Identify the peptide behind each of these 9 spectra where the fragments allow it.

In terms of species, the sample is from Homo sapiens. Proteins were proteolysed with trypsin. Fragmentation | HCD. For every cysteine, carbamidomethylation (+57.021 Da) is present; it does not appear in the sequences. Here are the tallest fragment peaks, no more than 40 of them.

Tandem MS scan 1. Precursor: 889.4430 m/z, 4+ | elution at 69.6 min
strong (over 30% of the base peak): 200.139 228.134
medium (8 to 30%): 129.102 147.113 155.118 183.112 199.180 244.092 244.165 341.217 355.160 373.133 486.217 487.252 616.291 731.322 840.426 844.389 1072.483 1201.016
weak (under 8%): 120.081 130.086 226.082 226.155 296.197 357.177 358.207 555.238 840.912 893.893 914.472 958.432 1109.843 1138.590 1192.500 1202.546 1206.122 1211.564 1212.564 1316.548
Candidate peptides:
  NLINEELSLKDELEKNENLNDDKLDEENPK 90%
Calculated monoisotopic mass: 3553.7271 Da; Matched intensity: 66%; From protein: AT-rich interactive domain-containing protein 4A (ARID4A, P29374); Measured neutral mass: 3553.743 Da; Stretches of unproven order: N1-L2, N4-N20, D21-L24
Interpreted peaks: 129.10 (y1-H2O); 130.09 (y1-NH3); 147.11 (y1); 200.14 (a2); 226.08 (NE-H2O internal); 226.16 (y2-H2O); 228.13 (b2); 244.09 (NE internal); 244.17 (y2); 341.22 (b3); 357.18 (INE internal); 358.21 (y3); 373.13 (NEE internal); 486.22 (INEE internal); 487.25 (y4); 616.29 (y5); 731.32 (y6); 1202.55 (y10)

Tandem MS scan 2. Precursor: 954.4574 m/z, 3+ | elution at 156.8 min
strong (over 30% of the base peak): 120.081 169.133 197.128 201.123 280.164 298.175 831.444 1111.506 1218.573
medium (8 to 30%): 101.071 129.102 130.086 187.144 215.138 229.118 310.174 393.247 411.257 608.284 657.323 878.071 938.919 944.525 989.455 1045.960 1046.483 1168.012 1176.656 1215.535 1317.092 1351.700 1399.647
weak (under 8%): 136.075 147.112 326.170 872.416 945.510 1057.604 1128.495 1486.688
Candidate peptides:
  DIPVTIMDVFDQSALSTEAKEEMYK via the M+1 peak 90%
Calculated monoisotopic mass: 2859.3558 Da; Matched intensity: 69%; From protein: Maspardin (SPG21, Q9NZD8); Measured neutral mass: 2860.350 Da (M+1 peak); Stretches of unproven order: D1-I2, T5-I6, M7-V9, F10-Q12, S13-L15, S16-M23
Interpreted peaks: 101.07 (imm Q); 120.08 (imm F); 129.10 (y1-H2O); 130.09 (y1-NH3); 136.08 (imm Y); 147.11 (y1); 169.13 (PV-CO internal); 187.14 (TI-CO internal); 197.13 (PV internal); 201.12 (a2); 215.14 (TI internal); 229.12 (b2); 298.18 (a3); 310.17 (y2); 326.17 (b3); 411.26 (IPVT internal); 608.28 (y10 2+); 657.32 (PVTIMD internal); 938.92 (y16 2+); 1111.51 (y19 2+); 1215.54 (y10); 1218.57 (y21 2+); 1486.69 (y13)

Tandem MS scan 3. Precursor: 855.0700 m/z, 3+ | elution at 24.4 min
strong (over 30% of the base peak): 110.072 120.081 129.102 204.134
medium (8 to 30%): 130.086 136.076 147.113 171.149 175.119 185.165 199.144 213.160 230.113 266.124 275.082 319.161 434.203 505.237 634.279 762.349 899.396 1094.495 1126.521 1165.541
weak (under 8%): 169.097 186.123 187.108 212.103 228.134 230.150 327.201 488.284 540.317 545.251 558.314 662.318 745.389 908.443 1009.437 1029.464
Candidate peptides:
  KTQTVCNFTDGALVQHQEWDGK via the M+1 peak 50%
  KTQTVCN(+0.98)FTDGALVQHQEWDGK 40%
  other 10%
From protein: Fatty acid-binding protein 5 (FABP5, Q01469); Measured neutral mass: 2562.188 Da (M+1 peak)
Interpreted peaks (best match): 110.07 (imm H); 120.08 (imm F); 129.10 (y1-H2O); 130.09 (y1-NH3); 147.11 (y1); 185.17 (LV-CO internal); 186.12 (y2-H2O); 187.11 (y2-NH3); 204.13 (y2); 212.10 (TQ-H2O internal); 213.16 (LV internal); 228.13 (VQ internal); 230.11 (TQ internal); 230.15 (b2); 266.12 (QH internal); 275.08 (CN internal); 319.16 (y3); 505.24 (y4); 540.32 (b5-H2O); 558.31 (b5); 634.28 (y5); 762.35 (y6); 899.40 (y7); 1009.44 (y8-H2O); 1094.50 (y19-NH3 2+); 1126.52 (y9)

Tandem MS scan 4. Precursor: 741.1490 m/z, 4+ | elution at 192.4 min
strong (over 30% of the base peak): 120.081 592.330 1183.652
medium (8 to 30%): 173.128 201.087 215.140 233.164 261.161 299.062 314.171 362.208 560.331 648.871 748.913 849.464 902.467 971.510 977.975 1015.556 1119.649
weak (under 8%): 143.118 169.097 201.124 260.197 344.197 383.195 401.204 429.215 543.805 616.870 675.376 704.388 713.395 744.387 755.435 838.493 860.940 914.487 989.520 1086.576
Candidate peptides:
  LFTLAESLGGFESLAELPAIM(+15.99)THASVLK 90%
Calculated monoisotopic mass: 2960.5569 Da; Matched intensity: 89%; From protein: Cystathionine gamma-lyase (CTH, P32929); Measured neutral mass: 2960.567 Da; Stretches of unproven order: L1-F2, L4-E6, S7-G10, F11-L14, T22-V26, L27-K28
Interpreted peaks: 120.08 (imm F); 169.10 (PA internal); 173.13 (SL-CO internal); 201.09 (AE internal); 201.12 (SL internal); 215.14 (y4-NH3 2+); 233.16 (a2); 260.20 (y2); 261.16 (b2); 314.17 (LAE internal); 344.20 (b3-H2O); 362.21 (b3); 401.20 (LAES internal); 429.22 (PAIM(+15.99) internal); 543.81 (y10 2+); 560.33 (y11-CH4SO 2+); 592.33 (y11 2+); 616.87 (y12-CH4SO 2+); 648.87 (y12 2+); 675.38 (b6); 704.39 (y13-H2O 2+); 713.40 (y13 2+); 744.39 (b7-H2O); 748.91 (y14 2+); 755.44 (y7); 902.47 (y8); 914.49 (b9-H2O); 971.51 (b10-H2O); 989.52 (b10); 1015.56 (y9); 1119.65 (y11-CH4SO); 1183.65 (y11)

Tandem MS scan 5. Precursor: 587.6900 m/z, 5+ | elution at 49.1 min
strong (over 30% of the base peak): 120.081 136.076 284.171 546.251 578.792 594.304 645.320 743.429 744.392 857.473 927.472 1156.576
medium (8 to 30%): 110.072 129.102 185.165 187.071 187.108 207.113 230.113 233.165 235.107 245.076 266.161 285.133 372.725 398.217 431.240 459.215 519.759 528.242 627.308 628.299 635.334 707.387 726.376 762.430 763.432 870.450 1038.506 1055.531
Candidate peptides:
  KNTDSVVIFSGEGSDELTQGYIYFHK 99%
Calculated monoisotopic mass: 2933.4083 Da; Matched intensity: 88%; From protein: Asparagine synthetase [glutamine-hydrolyzing] (ASNS, P08243); Measured neutral mass: 2933.414 Da; Stretches of unproven order: K1-D4, F9-E16, H25-K26
Interpreted peaks: 110.07 (imm H); 120.08 (imm F); 129.10 (y1-H2O); 136.08 (imm Y); 187.07 (GE internal); 187.11 (SV internal); 207.11 (FS-CO internal); 230.11 (b4 2+); 235.11 (FS internal); 245.08 (DE internal); 266.16 (y2-H2O); 284.17 (y2); 285.13 (FH internal); 431.24 (y3); 459.22 (b4); 519.76 (y8-NH3 2+); 528.24 (b5-H2O); 546.25 (b5); 578.79 (y9 2+); 594.30 (y4); 627.31 (b6-H2O); 628.30 (b6-NH3); 635.33 (y10 2+); 645.32 (b6); 707.39 (y5); 726.38 (b7-H2O); 744.39 (b7); 857.47 (b8); 870.45 (y6); 927.47 (y7); 1038.51 (y8-NH3); 1055.53 (y8); 1156.58 (y9)

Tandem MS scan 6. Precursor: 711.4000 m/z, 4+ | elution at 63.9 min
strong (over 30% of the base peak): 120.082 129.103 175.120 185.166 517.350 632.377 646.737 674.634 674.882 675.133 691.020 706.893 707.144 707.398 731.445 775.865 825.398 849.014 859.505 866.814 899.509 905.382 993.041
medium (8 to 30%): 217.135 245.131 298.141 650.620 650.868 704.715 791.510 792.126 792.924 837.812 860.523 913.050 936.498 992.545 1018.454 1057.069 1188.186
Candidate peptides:
  FPSHFSSDLKDLLRNLLQVDLTKR 90%
Calculated monoisotopic mass: 2841.5501 Da; Matched intensity: 68%; Measured neutral mass: 2841.571 Da; Stretches of unproven order: F5-D8, D11-L17, L21-K23
Interpreted peaks: 120.08 (imm F); 175.12 (y1); 217.14 (a2); 245.13 (b2); 517.35 (y4); 632.38 (y5); 646.74 (y16 3+); 674.63 (y23 4+); 674.88 (y23 4+ M+1); 675.13 (y23 4+ M+2); 704.72 (b18 3+); 706.89 (p-H2O 4+); 707.14 (p-NH3 4+); 707.40 (p-NH3 4+ M+1); 731.45 (y6); 792.13 (y20 3+); 837.81 (y21 3+); 849.01 (y14 2+); 859.51 (y7); 866.81 (y22 3+); 905.38 (b8); 913.05 (y15 2+); 992.55 (b17 2+); 993.04 (b17 2+ M+1)

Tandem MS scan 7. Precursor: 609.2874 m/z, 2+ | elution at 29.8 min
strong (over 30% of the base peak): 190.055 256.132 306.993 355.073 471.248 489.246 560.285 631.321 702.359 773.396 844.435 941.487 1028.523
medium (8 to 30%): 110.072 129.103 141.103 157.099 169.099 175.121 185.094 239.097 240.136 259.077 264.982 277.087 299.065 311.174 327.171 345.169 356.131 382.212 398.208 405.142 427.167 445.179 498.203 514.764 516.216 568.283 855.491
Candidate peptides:
  (+42.01)-M(+15.99)SPAAAAAGAGER 99%
Calculated monoisotopic mass: 1216.5506 Da; Matched intensity: 79%; Measured neutral mass: 1216.560 Da; Stretches of unproven order: G9-E12
Interpreted peaks: 141.10 (PA-CO internal); 157.10 (SP-CO internal); 169.10 (PA internal); 175.12 (y1); 185.09 (SP internal); 190.06 (b1); 240.14 (PAA internal); 256.13 (SPA internal); 259.08 (b2-H2O); 277.09 (b2); 311.17 (PAAA internal); 327.17 (SPAA internal); 356.13 (b3-H2O); 382.21 (PAAAA internal); 427.17 (b4-H2O); 445.18 (b4); 471.25 (y11 2+); 489.25 (y5); 498.20 (b5-H2O); 514.76 (y12 2+); 516.22 (b5); 560.29 (y6); 631.32 (y7); 702.36 (y8); 773.40 (y9); 844.44 (y10); 941.49 (y11); 1028.52 (y12)

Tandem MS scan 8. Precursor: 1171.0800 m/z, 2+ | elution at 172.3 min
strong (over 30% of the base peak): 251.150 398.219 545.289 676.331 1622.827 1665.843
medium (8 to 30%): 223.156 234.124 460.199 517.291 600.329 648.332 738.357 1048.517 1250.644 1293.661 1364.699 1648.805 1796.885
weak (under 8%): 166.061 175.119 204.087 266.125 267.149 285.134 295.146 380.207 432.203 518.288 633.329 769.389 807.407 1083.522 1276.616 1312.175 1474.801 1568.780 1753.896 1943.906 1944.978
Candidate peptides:
  LHFFMPGFAPLTSR(+0.98)GSQQYR 98%
Calculated monoisotopic mass: 2340.1474 Da; Matched intensity: 74%; Measured neutral mass: 2340.145 Da; Stretches of unproven order: L1-H2, G7-F8, P10-L11, T12-R14, G15-Y19
Interpreted peaks: 175.12 (y1); 223.16 (a2); 251.15 (b2); 267.15 (FF-CO internal); 285.13 (HF internal); 295.15 (FF internal); 380.21 (b3-H2O); 398.22 (b3); 432.20 (HFF internal); 517.29 (a4); 545.29 (b4); 648.33 (a5); 676.33 (b5); 738.36 (y6); 1048.52 (b9); 1083.52 (y9); 1293.66 (y11); 1364.70 (y12); 1568.78 (y14); 1648.81 (y15-NH3); 1665.84 (y15); 1796.89 (y16)

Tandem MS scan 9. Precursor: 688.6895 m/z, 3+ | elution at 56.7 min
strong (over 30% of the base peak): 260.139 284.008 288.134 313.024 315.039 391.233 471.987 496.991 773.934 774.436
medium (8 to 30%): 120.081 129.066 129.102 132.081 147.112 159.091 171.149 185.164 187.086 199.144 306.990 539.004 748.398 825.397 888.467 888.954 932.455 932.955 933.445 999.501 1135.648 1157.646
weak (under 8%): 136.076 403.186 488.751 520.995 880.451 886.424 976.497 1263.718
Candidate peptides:
  TWNDPSVQQDIKFLPFK via the M+1 peak 90%
Calculated monoisotopic mass: 2062.0524 Da; Matched intensity: 43%; From protein: Endoplasmic reticulum chaperone BiP (HSPA5, P11021); Measured neutral mass: 2063.047 Da (M+1 peak); Stretches of unproven order: T1-W2, N3-D4, P5-V7, Q9-L14, P15-F16
Interpreted peaks: 120.08 (imm F); 129.10 (y1-H2O); 147.11 (y1); 159.09 (imm W); 260.14 (a2); 288.13 (b2); 391.23 (y3); 773.93 (y13 2+); 774.44 (y13 2+ M+1); 888.47 (y15 2+); 1135.65 (y9); 1263.72 (y10)